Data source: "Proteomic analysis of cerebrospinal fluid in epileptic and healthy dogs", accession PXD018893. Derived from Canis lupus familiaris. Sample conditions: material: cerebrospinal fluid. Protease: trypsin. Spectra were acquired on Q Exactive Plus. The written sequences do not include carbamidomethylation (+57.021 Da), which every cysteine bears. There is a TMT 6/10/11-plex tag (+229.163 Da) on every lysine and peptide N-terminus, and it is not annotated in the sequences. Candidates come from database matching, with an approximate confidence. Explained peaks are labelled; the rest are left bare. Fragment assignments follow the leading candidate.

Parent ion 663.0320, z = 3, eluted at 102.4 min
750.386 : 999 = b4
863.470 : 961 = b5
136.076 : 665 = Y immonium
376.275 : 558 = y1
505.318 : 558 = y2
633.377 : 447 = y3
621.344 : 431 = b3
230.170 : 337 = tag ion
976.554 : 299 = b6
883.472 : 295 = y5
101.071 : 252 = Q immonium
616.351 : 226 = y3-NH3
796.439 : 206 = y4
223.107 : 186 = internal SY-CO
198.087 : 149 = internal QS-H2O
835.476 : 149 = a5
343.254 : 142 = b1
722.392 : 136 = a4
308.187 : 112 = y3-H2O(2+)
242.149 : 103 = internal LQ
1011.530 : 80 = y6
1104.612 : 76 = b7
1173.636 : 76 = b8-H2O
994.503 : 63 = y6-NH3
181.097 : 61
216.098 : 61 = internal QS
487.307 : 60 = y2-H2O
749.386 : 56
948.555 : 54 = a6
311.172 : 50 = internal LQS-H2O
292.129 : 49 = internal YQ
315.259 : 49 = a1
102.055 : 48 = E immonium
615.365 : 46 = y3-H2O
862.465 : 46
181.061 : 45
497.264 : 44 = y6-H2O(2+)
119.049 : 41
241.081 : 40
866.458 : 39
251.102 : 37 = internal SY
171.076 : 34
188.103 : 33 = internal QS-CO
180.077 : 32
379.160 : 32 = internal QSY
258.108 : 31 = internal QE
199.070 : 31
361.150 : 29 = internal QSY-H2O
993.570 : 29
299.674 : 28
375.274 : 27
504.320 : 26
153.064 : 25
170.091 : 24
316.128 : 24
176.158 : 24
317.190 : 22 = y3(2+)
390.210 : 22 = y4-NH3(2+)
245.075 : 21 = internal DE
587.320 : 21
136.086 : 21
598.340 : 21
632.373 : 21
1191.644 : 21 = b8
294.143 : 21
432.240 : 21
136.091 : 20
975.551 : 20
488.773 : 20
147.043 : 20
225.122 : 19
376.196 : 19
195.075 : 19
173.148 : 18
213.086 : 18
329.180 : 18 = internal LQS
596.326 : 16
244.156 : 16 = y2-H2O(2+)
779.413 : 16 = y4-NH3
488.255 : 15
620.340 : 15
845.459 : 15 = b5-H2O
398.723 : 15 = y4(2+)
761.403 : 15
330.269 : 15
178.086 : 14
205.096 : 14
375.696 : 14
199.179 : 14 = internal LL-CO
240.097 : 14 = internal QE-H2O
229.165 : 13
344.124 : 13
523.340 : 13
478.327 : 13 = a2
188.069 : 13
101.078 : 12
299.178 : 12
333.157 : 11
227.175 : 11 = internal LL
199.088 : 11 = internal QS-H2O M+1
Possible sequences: {"LYDELLQSYQEK": "near certain, 99%"}
PTMs: only the fixed ones; Elemental formula: C85[13C]8H145N17[15N]2O28; Theoretical neutral mass: 1986.0716 Da; Share of listed intensity explained: 88%; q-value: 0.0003; Protein match: Clusterin (CLU, P25473); Residues: 336-347; Measured neutral mass: 1986.074 Da